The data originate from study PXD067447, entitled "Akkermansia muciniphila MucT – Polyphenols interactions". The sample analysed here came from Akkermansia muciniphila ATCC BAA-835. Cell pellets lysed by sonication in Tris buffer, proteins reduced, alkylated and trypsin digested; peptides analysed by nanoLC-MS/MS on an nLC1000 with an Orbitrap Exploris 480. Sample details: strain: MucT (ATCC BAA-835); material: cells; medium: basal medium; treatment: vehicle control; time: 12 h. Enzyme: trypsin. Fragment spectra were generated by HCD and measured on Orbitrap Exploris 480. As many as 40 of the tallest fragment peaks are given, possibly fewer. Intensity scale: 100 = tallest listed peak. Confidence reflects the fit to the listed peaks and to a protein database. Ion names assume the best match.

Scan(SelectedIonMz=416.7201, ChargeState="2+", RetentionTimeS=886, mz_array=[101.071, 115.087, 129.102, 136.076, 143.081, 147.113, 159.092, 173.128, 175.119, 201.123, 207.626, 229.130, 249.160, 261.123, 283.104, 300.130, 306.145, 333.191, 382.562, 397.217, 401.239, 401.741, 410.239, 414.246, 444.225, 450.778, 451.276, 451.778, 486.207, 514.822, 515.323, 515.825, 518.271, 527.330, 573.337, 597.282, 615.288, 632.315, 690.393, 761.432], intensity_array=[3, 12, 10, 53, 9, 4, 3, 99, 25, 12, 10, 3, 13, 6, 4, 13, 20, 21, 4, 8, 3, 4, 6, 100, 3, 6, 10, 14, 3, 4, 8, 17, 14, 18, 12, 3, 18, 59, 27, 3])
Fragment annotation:
147.113 y1 +K
333.191 y2 +W
518.271 y4 +GQ
632.315 y5 +N
201.123 b2 +SL
129.102 y1-H2O
444.225 y3-NH3
615.288 y5-NH3
173.128 a2
300.130 internal NGQ
486.207 internal NGQW
101.071 Q immonium
159.092 W immonium
What it could be:
  SLNGQWK (99%)
Modified residues: none | Chemical formula: C37H57N11O11 | Calculated mass: 831.4239 Da | Error: +2.1 ppm | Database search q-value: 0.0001 | Protein match: beta-galactosidase (Amuc_0824, B2UQC2) | Species: Akkermansia muciniphila | Measured neutral mass: 831.426 Da | Stretches of unproven order: S1-L2, G4-Q5
Likely co-fragmented peptide: AAYIPAAR (2+, m/z 416.74): b2 143.081, y1 175.119, b3 306.145, y4 414.246, y5 527.330, y6 690.393, y7 761.432